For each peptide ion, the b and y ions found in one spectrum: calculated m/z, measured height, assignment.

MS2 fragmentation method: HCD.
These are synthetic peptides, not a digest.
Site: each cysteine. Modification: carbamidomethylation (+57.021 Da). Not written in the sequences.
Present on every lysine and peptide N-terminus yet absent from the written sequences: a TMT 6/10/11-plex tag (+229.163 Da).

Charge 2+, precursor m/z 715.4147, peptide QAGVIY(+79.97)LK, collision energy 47
1072.600[2%] y_7,
944.542[2%] y_5,
941.469[5%] b_6,
845.474[6%] y_4,
732.389[12%] y_3,
698.440[32%] b_5,
585.356[75%] b_4,
489.360[26%] y_2,
486.287[100%] b_3,
429.266[45%] b_2,
376.276[60%] y_1,
358.229[90%] b_1

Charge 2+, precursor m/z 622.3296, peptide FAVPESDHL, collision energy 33
975.498[96%] b_7,
867.421[2%] y_8,
860.472[8%] b_6,
796.384[3%] y_7,
773.440[23%] b_5,
697.315[25%] y_6,
556.782[68%] b_8^2,
547.344[100%] b_3,
471.220[14%] y_4,
448.276[27%] b_2,
384.188[9%] y_3,
377.239[12%] b_1,
269.161[49%] y_2

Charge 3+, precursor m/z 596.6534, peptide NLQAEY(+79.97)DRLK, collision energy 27
1143.492[27%] b_7,
785.435[40%] b_5,
722.874[42%] y_9^2,
706.842[46%] b_9^2,
650.300[47%] b_8^2,
602.302[37%] y_7^2,
585.356[25%] b_3,
502.262[61%] y_5^2,
489.360[38%] y_2,
457.297[12%] b_2,
376.276[93%] y_1,
344.213[25%] b_1,
323.234[100%] y_3^2

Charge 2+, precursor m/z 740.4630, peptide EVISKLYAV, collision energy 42
1121.713[3%] y_8,
1022.645[6%] y_7,
909.561[9%] y_6,
822.529[6%] y_5,
681.924[5%] b_8^2,
658.397[18%] b_4,
646.405[16%] b_7^2,
571.365[37%] b_3,
564.873[29%] b_6^2,
508.331[41%] b_5^2,
458.281[71%] b_2,
359.213[100%] b_1,
189.123[2%] y_2,
118.086[1%] y_1

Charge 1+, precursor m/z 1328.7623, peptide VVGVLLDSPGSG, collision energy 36
1012.624[6%] b_8,
925.592[39%] b_7,
810.565[12%] b_6,
697.481[54%] b_5,
584.397[100%] b_4,
485.328[97%] b_3,
428.307[47%] b_2,
404.178[4%] y_5,
329.239[84%] b_1,
317.146[16%] y_4

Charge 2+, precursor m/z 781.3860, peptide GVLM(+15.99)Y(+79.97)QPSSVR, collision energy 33
1387.653[8%] b_10,
1201.553[5%] b_8,
1176.512[18%] y_9,
1063.428[7%] y_8,
1017.468[35%] b_6,
916.392[15%] y_7,
889.409[11%] b_5,
673.363[15%] y_6,
646.380[18%] b_4,
545.304[58%] y_5,
499.344[64%] b_3,
448.251[5%] y_4,
386.260[100%] b_2,
361.219[47%] y_3,
287.192[43%] b_1,
274.187[37%] y_2,
175.119[100%] y_1